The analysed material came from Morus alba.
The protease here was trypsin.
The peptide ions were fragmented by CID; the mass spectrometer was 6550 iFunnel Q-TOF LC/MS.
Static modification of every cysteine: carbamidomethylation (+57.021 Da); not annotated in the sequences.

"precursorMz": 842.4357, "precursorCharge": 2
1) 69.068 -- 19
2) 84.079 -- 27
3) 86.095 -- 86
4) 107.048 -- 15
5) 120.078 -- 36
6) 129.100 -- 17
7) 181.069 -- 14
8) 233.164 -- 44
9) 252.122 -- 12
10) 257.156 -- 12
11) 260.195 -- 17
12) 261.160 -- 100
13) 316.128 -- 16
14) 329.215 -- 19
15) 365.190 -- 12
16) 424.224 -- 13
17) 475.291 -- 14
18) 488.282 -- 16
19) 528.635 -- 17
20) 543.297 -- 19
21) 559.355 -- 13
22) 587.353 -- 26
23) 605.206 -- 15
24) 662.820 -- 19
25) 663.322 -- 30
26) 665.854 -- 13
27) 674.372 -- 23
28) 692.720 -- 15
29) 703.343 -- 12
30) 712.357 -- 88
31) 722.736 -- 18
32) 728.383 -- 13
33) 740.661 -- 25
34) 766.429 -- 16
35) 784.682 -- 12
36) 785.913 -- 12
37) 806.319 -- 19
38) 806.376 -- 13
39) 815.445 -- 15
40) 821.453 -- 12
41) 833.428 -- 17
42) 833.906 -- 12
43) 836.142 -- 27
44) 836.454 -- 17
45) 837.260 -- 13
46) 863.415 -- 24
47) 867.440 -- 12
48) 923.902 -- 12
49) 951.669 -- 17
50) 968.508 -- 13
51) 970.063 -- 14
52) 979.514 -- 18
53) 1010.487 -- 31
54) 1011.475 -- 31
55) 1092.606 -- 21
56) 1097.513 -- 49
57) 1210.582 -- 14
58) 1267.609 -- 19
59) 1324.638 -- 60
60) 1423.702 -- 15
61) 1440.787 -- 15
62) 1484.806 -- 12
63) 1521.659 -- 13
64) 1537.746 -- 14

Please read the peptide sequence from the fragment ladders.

In neutral form, the 2+ precursor at m/z 842.4357 has a mass of 1682.857 Da.

y series, read from the C-terminus, beginning at water plus a proton (19.018):
y2 260.195: +241.177 = tentatively K + L/I, order unknown
y4 475.291: +215.096 = tentatively N + T, or Q + S, order unknown
y ion 806.376: +331.085 = a gap of unknown composition
y ion 863.415: +57.039 = G
y ion 1010.487: +147.072 = F
y ion 1097.513: +87.026 = S
y ion 1210.582: +113.069 = L/I
y ion 1267.609: +57.027 = G
y ion 1324.638: +57.029 = G
y ion 1423.702: +99.064 = V
Beyond the last y ion, up to the whole peptide (MH+): 260.16 = tentatively F + L/I, order unknown

b ions read from the N-terminal end; the starting point is a proton (1.007):
b2 261.160: +260.153 = tentatively F + L/I, order unknown
b ion 587.353: +326.193 = a gap of unknown composition
b ion 821.453: +234.100 = tentatively A + Y, or F + S, or H + P, order unknown
b ion 979.514: +158.061 = tentatively A + S, or G + T, order unknown
b ion 1537.746: +558.232 = a gap of unknown composition
Step from the last b ion to MH+ less water: 128.11 = K

Given the precursor mass, the b ion at 979.514 and the y ion at 806.376 break bonds that are 101.02 apart: T
Given the precursor mass, the b ion at 979.514 and the y ion at 475.291 break bonds that are 230.07 apart: perhaps D + D
Given the precursor mass, the b ion at 1537.746 and the y ion at 260.195 break bonds that are 113.07 apart: L/I

The steps fix (260.153 Da)VGGLSFGT(230.07 Da)(215.096 Da)LK, where a mass stands for residues that they leave open. Mass does not tell L from I, so L stands for either.

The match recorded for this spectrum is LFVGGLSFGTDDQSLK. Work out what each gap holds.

LF weighs 260.152, for the gap of 260.153.
DD weighs 230.054, for the gap of 230.07.
QS weighs 215.091, for the gap of 215.096.
The peptide's calculated mass is 1682.852 Da.

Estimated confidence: 99%
What each peak is: b2 at 261.160, y14^2 at 712.357, imm L/I at 86.095, y13 at 1324.638, y10 at 1097.513, a2 at 233.164, imm F at 120.078, y9 at 1010.487, y13^2 iso1 at 663.322, b6 at 587.353, y8 at 863.415, y12 at 1267.609, y3-H2O at 329.215, y13^2 at 662.820, b10 at 979.514, y2 at 260.195, parent-H2O^2 at 833.428, y14 at 1423.702, y11 at 1210.582, y4 at 475.291, b15 at 1537.746, a6 at 559.355, y7 at 806.376, parent-NH3^2 at 833.906, b8 at 821.453, y14-H2O^2 at 703.343